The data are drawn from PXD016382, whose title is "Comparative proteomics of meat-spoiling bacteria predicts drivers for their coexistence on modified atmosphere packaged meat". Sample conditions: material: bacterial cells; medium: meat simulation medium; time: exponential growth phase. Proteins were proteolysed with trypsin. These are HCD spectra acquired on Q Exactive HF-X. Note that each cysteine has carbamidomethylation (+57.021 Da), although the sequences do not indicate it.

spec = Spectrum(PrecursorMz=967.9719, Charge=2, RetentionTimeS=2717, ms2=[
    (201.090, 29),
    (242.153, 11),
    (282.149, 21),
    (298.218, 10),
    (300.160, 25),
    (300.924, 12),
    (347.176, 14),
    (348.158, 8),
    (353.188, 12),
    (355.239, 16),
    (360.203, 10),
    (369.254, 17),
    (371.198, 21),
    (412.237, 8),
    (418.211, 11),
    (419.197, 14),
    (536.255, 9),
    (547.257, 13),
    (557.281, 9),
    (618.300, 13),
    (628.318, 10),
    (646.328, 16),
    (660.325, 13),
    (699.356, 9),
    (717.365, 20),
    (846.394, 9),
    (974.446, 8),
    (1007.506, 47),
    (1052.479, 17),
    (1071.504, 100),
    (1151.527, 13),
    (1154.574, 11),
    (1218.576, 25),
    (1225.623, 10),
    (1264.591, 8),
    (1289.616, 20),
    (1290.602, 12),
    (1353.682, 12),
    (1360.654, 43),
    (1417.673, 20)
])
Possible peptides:
* EAVAFGAAFPGAADTM[Oxidation]HQK (0.99)
PTMs: oxidation on M16 | Chemical formula: C85H127N23O27S | Calculated mass: 1933.8992 Da | Precursor error: +15.5 ppm | Backbone bonds with an ion: 12 of 18 | Precursor neutral mass: 1933.929 Da
Labelled peaks: {"1071.504": "y10", "1007.506": "y10-CH4SO", "1360.654": "y13", "201.090": "b2", "1218.576": "y11", "300.160": "b3", "282.149": "b3-H2O", "371.198": "b4", "1417.673": "y14", "717.365": "b8", "1289.616": "y12", "646.328": "b7", "347.176": "int AFGA", "660.325": "y5", "353.188": "b4-H2O", "1353.682": "y14-CH4SO", "242.153": "int AVA", "1154.574": "y11-CH4SO", "628.318": "b7-H2O", "699.356": "b8-H2O", "846.394": "y7", "557.281": "b6-H2O", "536.255": "y10^2", "412.237": "y3", "974.446": "y9"}